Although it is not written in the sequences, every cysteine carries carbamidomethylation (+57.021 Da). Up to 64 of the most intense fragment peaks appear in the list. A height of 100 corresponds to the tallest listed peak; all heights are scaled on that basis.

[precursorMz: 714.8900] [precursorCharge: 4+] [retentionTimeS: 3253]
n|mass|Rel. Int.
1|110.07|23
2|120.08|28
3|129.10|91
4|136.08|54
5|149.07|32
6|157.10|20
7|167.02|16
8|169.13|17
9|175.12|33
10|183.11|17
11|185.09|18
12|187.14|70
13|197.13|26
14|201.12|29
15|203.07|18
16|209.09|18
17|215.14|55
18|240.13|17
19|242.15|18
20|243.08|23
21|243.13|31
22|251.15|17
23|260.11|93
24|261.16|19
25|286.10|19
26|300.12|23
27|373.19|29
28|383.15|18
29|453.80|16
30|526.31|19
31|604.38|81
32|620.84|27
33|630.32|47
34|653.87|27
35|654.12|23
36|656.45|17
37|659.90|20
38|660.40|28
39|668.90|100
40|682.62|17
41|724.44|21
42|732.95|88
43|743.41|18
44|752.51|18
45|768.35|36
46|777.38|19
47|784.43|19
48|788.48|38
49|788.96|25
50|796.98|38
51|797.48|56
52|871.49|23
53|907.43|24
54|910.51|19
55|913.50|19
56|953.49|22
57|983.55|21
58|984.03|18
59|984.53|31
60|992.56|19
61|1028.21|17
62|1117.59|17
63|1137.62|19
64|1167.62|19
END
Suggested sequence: EDGRTLSDYNIQKESTLHLVLRLR
Match probability: 0.90
PTMs: none | Calculated monoisotopic mass: 2855.5254 Da | Error: +1.9 ppm | Explained intensity: 36% | Cleavages seen: 9 of 23
Marked peaks: 110.07 immonium H; 136.08 immonium Y; 175.12 y1; 453.80 y7 2+; 604.38 y10 2+; 653.87 y22 4+; 654.12 y22 4+ iso1; 656.45 y5; 659.90 y11-H2O 2+; 660.40 y11-H2O 2+ iso1; 668.90 y11 2+; 682.62 y23 4+; 724.44 y12-NH3 2+; 732.95 y12 2+; 752.51 y6-NH3; 796.98 y13 2+; 797.48 y13 2+ iso1; 871.49 y22 3+; 983.55 y16-NH3 2+

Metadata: The sample was obtained from Homo sapiens. The fragments were produced by HCD.